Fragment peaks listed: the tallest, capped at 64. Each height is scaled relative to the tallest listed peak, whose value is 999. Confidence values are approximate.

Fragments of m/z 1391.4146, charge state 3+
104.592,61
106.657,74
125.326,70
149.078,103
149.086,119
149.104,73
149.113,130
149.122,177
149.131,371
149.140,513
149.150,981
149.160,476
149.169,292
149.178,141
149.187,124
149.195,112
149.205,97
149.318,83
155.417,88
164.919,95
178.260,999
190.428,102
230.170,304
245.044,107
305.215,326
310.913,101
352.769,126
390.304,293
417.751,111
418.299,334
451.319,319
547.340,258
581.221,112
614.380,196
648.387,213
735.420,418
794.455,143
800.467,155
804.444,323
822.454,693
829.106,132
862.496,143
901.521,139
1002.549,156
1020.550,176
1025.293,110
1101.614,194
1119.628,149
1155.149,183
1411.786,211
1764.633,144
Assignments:
y(1) +K(+304.21): 451.319
y(2) +Y: 614.380
y(3) +W: 800.467
y(4) +T: 901.521
y(9): 1411.786
y(12)++ +VGR: 862.496
y(17)++: 1155.149
b(1) +(+304.21)-I: 418.299
b(2) +E: 547.340
b(3) +T: 648.387
b(4) +S: 735.420
b(5) +S: 822.454
b(7) +PT: 1020.550
b(8) +V: 1119.628
b(5)-H2O: 804.444
b(7)-H2O: 1002.549
b(8)-H2O: 1101.614
a(1): 390.304
a(5): 794.455
tag ion: 305.215
Rank 1: (+304.21)-IETSSPTVTEGQTLDLNC(+57.02)VVVGRPQATITWYK(+304.21) - 90%
Precursor error: +2.4 ppm
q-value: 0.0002
From protein: Basement membrane-specific heparan sulfate proteoglycan core protein (Hspg2, E9PZ16)
Taxon: Mus musculus
Precursor neutral mass: 4171.222 Da
Order not fixed by the main ion series: P6-T7, T9-D15, L16-V20, V21-R23, P24-I28

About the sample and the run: Taxon: Mus musculus. Digested with trypsin. For these measurements the instrument was Orbitrap Fusion Lumos and fragmentation was done by HCD.